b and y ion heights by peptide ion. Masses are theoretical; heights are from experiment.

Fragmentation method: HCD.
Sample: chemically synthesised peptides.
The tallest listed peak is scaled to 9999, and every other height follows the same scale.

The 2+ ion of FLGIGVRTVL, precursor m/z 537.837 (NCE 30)
#1 Mz 814.515 | intensity 9999 | label y8
#2 Mz 644.409 | intensity 4699 | label y6
#3 Mz 261.160 | intensity 2500 | label b2
#4 Mz 318.181 | intensity 2400 | label b3
#5 Mz 757.493 | intensity 800 | label y7
#6 Mz 927.599 | intensity 600 | label y9
#7 Mz 587.388 | intensity 500 | label y5
#8 Mz 132.102 | intensity 400 | label y1
#9 Mz 488.319 | intensity 400 | label y4
#10 Mz 844.504 | intensity 200 | label b8
#11 Mz 943.572 | intensity 200 | label b9
#12 Mz 431.265 | intensity 100 | label b4

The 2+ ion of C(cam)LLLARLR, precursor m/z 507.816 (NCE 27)
#1 Mz 274.122 | intensity 9999 | label b2
#2 Mz 175.119 | intensity 8998 | label y1
#3 Mz 387.206 | intensity 6201 | label b3
#4 Mz 840.512 | intensity 5400 | label b7
#5 Mz 741.509 | intensity 3999 | label y6
#6 Mz 515.341 | intensity 3798 | label y4
#7 Mz 628.425 | intensity 3200 | label y5
#8 Mz 727.428 | intensity 2400 | label b6
#9 Mz 371.258 | intensity 1999 | label y6 2+
#10 Mz 500.290 | intensity 1999 | label b4
#11 Mz 288.203 | intensity 1400 | label y2
#12 Mz 314.716 | intensity 800 | label y5 2+

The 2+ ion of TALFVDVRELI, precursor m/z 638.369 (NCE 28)
#1 Mz 990.562 | intensity 9999 | label y8
#2 Mz 843.493 | intensity 9599 | label y7
#3 Mz 286.176 | intensity 7699 | label b3
#4 Mz 173.092 | intensity 7402 | label b2
#5 Mz 744.425 | intensity 6201 | label y6
#6 Mz 1103.646 | intensity 3999 | label y9
#7 Mz 629.398 | intensity 3501 | label y5
#8 Mz 245.186 | intensity 1899 | label y2
#9 Mz 433.245 | intensity 1800 | label b4
#10 Mz 1031.552 | intensity 1700 | label b9
#11 Mz 132.102 | intensity 1500 | label y1
#12 Mz 552.327 | intensity 1100 | label y9 2+
#13 Mz 530.330 | intensity 900 | label y4
#14 Mz 532.313 | intensity 900 | label b5
#15 Mz 1144.636 | intensity 800 | label b10

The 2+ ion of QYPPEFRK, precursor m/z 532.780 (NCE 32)
#1 Mz 773.430 | intensity 9999 | label y6
#2 Mz 387.219 | intensity 8598 | label y6 2+
#3 Mz 676.378 | intensity 4499 | label y5
#4 Mz 338.692 | intensity 1100 | label y5 2+
#5 Mz 450.282 | intensity 1000 | label y3
#6 Mz 292.129 | intensity 900 | label b2
#7 Mz 579.325 | intensity 400 | label y4
#8 Mz 389.182 | intensity 300 | label b3
#9 Mz 459.727 | intensity 300 | label b7 2+
#10 Mz 147.113 | intensity 200 | label y1
#11 Mz 468.751 | intensity 200 | label y7 2+
#12 Mz 936.494 | intensity 100 | label y7

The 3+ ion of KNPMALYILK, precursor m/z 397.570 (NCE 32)
#1 Mz 147.113 | intensity 9999 | label y1
#2 Mz 260.197 | intensity 8700 | label y2
#3 Mz 536.344 | intensity 5297 | label y4
#4 Mz 542.276 | intensity 4399 | label b5
#5 Mz 373.281 | intensity 3000 | label y3
#6 Mz 471.238 | intensity 1800 | label b4
#7 Mz 340.198 | intensity 1500 | label b3
#8 Mz 649.428 | intensity 1200 | label y5
#9 Mz 243.145 | intensity 1100 | label b2
#10 Mz 655.360 | intensity 800 | label b6
#11 Mz 720.465 | intensity 800 | label y6
#12 Mz 268.676 | intensity 300 | label y4 2+

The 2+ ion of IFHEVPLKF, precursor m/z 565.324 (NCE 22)
#1 Mz 435.248 | intensity 9999 | label y7 2+
#2 Mz 836.466 | intensity 7201 | label b7
#3 Mz 626.330 | intensity 4599 | label b5
#4 Mz 166.086 | intensity 4499 | label y1
#5 Mz 869.488 | intensity 3701 | label y7
#6 Mz 482.784 | intensity 3300 | label b8 2+
#7 Mz 504.318 | intensity 2800 | label y4
#8 Mz 508.782 | intensity 2700 | label y8 2+
#9 Mz 294.181 | intensity 1899 | label y2
#10 Mz 732.429 | intensity 1800 | label y6
#11 Mz 398.219 | intensity 1700 | label b3
#12 Mz 527.261 | intensity 1400 | label b4
#13 Mz 603.386 | intensity 1100 | label y5
#14 Mz 261.160 | intensity 1000 | label b2
#15 Mz 723.382 | intensity 600 | label b6
#16 Mz 362.195 | intensity 200 | label b6 2+
#17 Mz 418.737 | intensity 200 | label b7 2+

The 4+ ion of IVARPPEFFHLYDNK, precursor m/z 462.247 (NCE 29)
#1 Mz 545.276 | intensity 9999 | label y13 3+
#2 Mz 578.298 | intensity 8197 | label y14 3+
#3 Mz 261.156 | intensity 5097 | label y2
#4 Mz 652.330 | intensity 1700 | label y5
#5 Mz 539.246 | intensity 1500 | label y4
#6 Mz 597.825 | intensity 1200 | label b10 2+
#7 Mz 395.198 | intensity 1100 | label y6 2+
#8 Mz 213.160 | intensity 1000 | label b2
#9 Mz 147.113 | intensity 900 | label y1
#10 Mz 703.841 | intensity 800 | label y11 2+
#11 Mz 789.389 | intensity 800 | label y6
#12 Mz 542.267 | intensity 600 | label y8 2+
#13 Mz 468.732 | intensity 400 | label y7 2+
#14 Mz 376.183 | intensity 300 | label y3
#15 Mz 567.291 | intensity 200 | label b14 3+
#16 Mz 936.457 | intensity 200 | label y7
#17 Mz 521.597 | intensity 100 | label y12 3+

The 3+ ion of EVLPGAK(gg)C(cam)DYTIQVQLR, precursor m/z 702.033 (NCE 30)
#1 Mz 881.949 | intensity 9999 | label y14 2+
#2 Mz 229.118 | intensity 3401 | label b2
#3 Mz 643.389 | intensity 3000 | label y5
#4 Mz 756.473 | intensity 1600 | label y6
#5 Mz 515.330 | intensity 1400 | label y4
#6 Mz 857.520 | intensity 1400 | label y7
#7 Mz 938.491 | intensity 1200 | label y15 2+
#8 Mz 416.262 | intensity 900 | label y3
#9 Mz 1295.641 | intensity 800 | label y10
#10 Mz 1020.584 | intensity 700 | label y8
#11 Mz 175.119 | intensity 600 | label y1
#12 Mz 1135.611 | intensity 500 | label y9
#13 Mz 769.393 | intensity 400 | label y11 2+
#14 Mz 288.203 | intensity 300 | label y2
#15 Mz 342.202 | intensity 300 | label b3
#16 Mz 833.422 | intensity 300 | label y13 2+
#17 Mz 378.740 | intensity 100 | label y6 2+

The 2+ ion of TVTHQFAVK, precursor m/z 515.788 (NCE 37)
#1 Mz 147.113 | intensity 9999 | label y1
#2 Mz 201.123 | intensity 7402 | label b2
#3 Mz 830.452 | intensity 6498 | label y7
#4 Mz 365.206 | intensity 5698 | label y6 2+
#5 Mz 592.345 | intensity 5000 | label y5
#6 Mz 464.287 | intensity 4899 | label y4
#7 Mz 415.730 | intensity 4799 | label y7 2+
#8 Mz 567.289 | intensity 3999 | label b5
#9 Mz 729.404 | intensity 3701 | label y6
#10 Mz 246.181 | intensity 3300 | label y2
#11 Mz 785.394 | intensity 2700 | label b7
#12 Mz 714.357 | intensity 2600 | label b6
#13 Mz 317.218 | intensity 1800 | label y3
#14 Mz 439.230 | intensity 1500 | label b4
#15 Mz 465.264 | intensity 800 | label y8 2+
#16 Mz 302.171 | intensity 600 | label b3
#17 Mz 284.148 | intensity 300 | label b5 2+
#18 Mz 884.462 | intensity 300 | label b8
#19 Mz 357.682 | intensity 100 | label b6 2+

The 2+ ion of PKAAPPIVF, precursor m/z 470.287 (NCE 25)
#1 Mz 675.419 | intensity 9999 | label b7
#2 Mz 387.747 | intensity 3999 | label b8 2+
#3 Mz 265.155 | intensity 3798 | label y2
#4 Mz 774.487 | intensity 3200 | label b8
#5 Mz 166.086 | intensity 3100 | label y1
#6 Mz 338.213 | intensity 2800 | label b7 2+
#7 Mz 281.671 | intensity 1899 | label b6 2+
#8 Mz 572.344 | intensity 1100 | label y5
#9 Mz 368.229 | intensity 800 | label b4
#10 Mz 465.282 | intensity 300 | label b5
#11 Mz 475.292 | intensity 200 | label y4
#12 Mz 562.335 | intensity 200 | label b6
#13 Mz 226.155 | intensity 100 | label b2

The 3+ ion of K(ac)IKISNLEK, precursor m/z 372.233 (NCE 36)
#1 Mz 147.113 | intensity 9999 | label y1
#2 Mz 412.292 | intensity 9398 | label b3
#3 Mz 284.197 | intensity 5297 | label b2
#4 Mz 276.155 | intensity 3701 | label y2
#5 Mz 389.239 | intensity 2300 | label y3
#6 Mz 590.314 | intensity 2300 | label y5
#7 Mz 503.282 | intensity 1600 | label y4
#8 Mz 525.376 | intensity 1200 | label b4
#9 Mz 206.650 | intensity 500 | label b3 2+

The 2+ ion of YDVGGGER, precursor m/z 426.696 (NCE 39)
#1 Mz 475.226 | intensity 9999 | label y5
#2 Mz 574.294 | intensity 7001 | label y6
#3 Mz 175.119 | intensity 5097 | label y1
#4 Mz 279.098 | intensity 3798 | label b2
#5 Mz 689.321 | intensity 3200 | label y7
#6 Mz 418.204 | intensity 1899 | label y4
#7 Mz 361.183 | intensity 300 | label y3